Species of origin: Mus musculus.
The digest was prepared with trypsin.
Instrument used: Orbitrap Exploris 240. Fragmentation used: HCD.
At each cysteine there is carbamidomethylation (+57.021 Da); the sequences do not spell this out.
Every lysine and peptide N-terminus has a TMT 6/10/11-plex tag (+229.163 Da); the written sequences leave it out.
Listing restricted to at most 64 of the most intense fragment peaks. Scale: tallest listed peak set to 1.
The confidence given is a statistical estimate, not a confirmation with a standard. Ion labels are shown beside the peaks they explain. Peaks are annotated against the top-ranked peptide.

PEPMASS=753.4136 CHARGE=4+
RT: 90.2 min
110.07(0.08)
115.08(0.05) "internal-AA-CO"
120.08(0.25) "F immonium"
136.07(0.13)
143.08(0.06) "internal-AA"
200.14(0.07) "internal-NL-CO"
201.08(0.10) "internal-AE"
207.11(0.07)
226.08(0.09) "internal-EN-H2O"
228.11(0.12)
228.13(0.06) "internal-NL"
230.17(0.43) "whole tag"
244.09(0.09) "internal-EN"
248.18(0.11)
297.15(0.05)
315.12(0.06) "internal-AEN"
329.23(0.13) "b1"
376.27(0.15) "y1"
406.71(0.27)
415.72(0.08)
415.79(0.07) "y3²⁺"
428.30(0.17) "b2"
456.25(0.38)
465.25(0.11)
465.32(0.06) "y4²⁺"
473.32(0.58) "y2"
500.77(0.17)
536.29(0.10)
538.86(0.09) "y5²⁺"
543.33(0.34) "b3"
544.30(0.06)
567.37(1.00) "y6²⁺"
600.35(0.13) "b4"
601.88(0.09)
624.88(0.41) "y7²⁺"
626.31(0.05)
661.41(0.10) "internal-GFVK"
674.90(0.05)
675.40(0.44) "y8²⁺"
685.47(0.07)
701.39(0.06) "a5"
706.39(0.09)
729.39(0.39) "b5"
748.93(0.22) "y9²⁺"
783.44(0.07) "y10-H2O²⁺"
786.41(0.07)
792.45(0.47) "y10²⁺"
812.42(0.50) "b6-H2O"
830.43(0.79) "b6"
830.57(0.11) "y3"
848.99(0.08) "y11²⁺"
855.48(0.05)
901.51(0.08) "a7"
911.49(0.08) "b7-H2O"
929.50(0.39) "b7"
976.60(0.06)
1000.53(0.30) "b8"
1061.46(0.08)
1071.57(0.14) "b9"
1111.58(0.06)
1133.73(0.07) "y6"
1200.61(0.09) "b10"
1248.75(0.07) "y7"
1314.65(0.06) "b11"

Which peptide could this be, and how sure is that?
VVN(deam)GETVAAENLSFTN(deam)GFVKPK [99%]

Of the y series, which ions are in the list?
y1, y2, y3, y4, y5, y6, y7, y8, y9, y10 and y11.

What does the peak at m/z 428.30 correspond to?
m/z 428.30: b2, the first 2 residues (VV), charge 1+.

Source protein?
Cytosolic arginine sensor for mTORC1 subunit 2 (Castor2, Q8CAB8), residues 148 to 169.